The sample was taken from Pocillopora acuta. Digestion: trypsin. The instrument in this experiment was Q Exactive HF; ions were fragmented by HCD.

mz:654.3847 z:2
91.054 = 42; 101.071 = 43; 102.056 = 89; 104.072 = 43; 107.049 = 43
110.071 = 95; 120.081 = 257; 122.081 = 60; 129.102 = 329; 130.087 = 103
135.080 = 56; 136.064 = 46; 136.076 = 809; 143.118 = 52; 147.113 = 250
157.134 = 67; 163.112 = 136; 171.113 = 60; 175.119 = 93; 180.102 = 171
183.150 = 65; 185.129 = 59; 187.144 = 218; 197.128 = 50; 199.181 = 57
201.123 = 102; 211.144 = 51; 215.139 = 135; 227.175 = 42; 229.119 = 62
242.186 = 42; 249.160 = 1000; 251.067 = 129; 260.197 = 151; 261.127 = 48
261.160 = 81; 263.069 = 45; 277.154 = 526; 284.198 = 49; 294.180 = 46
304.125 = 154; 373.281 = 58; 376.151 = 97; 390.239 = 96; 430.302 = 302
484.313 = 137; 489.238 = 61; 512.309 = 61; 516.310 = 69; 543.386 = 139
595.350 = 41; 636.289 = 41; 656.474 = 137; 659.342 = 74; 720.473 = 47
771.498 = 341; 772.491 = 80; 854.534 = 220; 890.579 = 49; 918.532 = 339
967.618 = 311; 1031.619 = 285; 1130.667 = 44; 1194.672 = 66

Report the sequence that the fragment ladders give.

Precursor (2+) at m/z 654.3847: neutral mass 1306.755 Da.

y ladder, read from the C-terminal end, beginning with water plus a proton (19.018):
y1 147.113: +128.095 = K
y2 260.197: +113.084 = L/I
y3 373.281: +113.084 = L/I
y4 430.302: +57.021 = G
y5 543.386: +113.084 = L/I
y6 656.474: +113.088 = L/I
y7 771.498: +115.024 = D
y8 918.532: +147.034 = M(+15.99)
y9 1031.619: +113.087 = L/I
y10 1194.672: +163.053 = Y
Difference between MH+ and the last y ion: 113.09 = L/I

Reading the b ions from the N-terminus, with a proton (1.007) as the start:
b2 277.154: +276.147 = a gap consistent with L/I + Y
b3 390.239: +113.085 = L/I

The match is LYLM(+15.99)DLIGLLK (calculated mass 1306.757 Da). These steps cannot tell L from I.

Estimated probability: 0.99
What each peak is: 129.102 [y1-H2O], 130.087 [y1-NH3], 136.076 [Imm-Y], 143.118 [internal-IG-CO], 147.113 [y1], 171.113 [internal-IG], 199.181 [internal-LI-CO], 201.123 [internal-DL-CO], 227.175 [internal-LI], 229.119 [internal-DL], 242.186 [y2-H2O], 249.160 [a2], 260.197 [y2], 261.127 [internal-LM(+15.99)], 263.069 [internal-M(+15.99)D], 277.154 [b2], 284.198 [internal-LIG], 373.281 [y3], 376.151 [internal-LM(+15.99)D], 390.239 [b3], 430.302 [y4], 484.313 [y9-CH4SO²⁺], 489.238 [internal-LM(+15.99)DL], 516.310 [y9²⁺], 543.386 [y5], 656.474 [y6], 771.498 [y7], 854.534 [y8-CH4SO], 918.532 [y8], 967.618 [y9-CH4SO], 1031.619 [y9], 1194.672 [y10]